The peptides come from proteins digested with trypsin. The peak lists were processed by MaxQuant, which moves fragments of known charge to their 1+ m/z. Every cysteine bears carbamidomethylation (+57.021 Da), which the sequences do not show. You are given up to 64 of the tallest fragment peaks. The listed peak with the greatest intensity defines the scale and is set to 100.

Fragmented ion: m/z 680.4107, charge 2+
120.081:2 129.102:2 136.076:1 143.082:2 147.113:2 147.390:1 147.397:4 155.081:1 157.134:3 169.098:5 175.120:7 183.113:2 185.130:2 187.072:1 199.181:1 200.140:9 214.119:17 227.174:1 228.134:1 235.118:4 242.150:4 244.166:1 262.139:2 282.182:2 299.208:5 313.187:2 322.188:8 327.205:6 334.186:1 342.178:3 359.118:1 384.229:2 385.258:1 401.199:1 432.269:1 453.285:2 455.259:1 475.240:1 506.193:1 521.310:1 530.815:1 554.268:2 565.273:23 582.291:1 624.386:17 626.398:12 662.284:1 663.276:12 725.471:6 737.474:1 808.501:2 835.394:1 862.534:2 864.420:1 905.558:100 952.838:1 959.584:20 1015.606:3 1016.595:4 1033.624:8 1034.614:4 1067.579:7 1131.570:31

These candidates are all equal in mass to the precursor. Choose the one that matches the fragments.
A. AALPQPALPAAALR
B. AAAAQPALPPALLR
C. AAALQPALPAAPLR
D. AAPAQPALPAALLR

AAALQPALPAAPLR (C). Matched ions (b and y): 2 for A, 3 for B, 12 for C and 2 for D.

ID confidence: 99%
What each peak is: 143.082 b2, 157.134 int AL-CO, 169.098 int PA, 175.120 y1, 185.130 int AL, 214.119 b3, 242.150 int LQ, 282.182 int PAL, 299.208 a4, 313.187 int ALQ, 327.205 b4, 384.229 int AALQ, 385.258 y3, 453.285 y9 2+, 455.259 b5, 521.310 int PALPAA, 624.386 y6, 737.474 y7, 808.501 y8, 905.558 y9, 1016.595 y10-NH3, 1033.624 y10